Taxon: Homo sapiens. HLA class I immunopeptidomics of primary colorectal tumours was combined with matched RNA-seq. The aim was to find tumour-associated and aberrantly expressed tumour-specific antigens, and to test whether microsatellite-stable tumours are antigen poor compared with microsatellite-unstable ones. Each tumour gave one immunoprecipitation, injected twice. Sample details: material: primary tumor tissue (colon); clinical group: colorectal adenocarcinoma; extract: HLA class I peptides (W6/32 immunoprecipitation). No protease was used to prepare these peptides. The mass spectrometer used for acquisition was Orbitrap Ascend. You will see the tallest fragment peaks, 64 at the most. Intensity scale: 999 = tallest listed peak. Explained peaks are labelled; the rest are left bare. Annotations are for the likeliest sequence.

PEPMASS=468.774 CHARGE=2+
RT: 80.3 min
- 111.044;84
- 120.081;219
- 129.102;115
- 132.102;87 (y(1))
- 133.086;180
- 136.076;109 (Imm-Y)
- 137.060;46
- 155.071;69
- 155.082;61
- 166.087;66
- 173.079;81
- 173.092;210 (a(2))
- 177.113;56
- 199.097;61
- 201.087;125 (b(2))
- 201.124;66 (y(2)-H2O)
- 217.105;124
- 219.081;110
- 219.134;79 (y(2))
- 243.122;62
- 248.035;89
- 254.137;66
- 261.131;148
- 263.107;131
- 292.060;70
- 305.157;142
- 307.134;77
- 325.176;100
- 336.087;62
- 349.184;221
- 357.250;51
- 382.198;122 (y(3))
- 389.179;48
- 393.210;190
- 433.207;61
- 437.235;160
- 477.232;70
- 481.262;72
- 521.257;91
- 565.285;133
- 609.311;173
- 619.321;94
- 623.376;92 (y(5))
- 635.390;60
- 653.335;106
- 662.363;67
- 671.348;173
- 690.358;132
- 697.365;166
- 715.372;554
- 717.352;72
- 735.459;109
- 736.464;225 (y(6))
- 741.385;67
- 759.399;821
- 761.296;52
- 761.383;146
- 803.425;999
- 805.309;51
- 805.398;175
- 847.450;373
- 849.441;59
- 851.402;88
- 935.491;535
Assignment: AEIKIYSL
Confidence in the match: very likely, 90%
Modifications: none; Calculated mass: 935.5328 Da; Bond coverage: 5 of 7; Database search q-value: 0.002; Taxon: Homo sapiens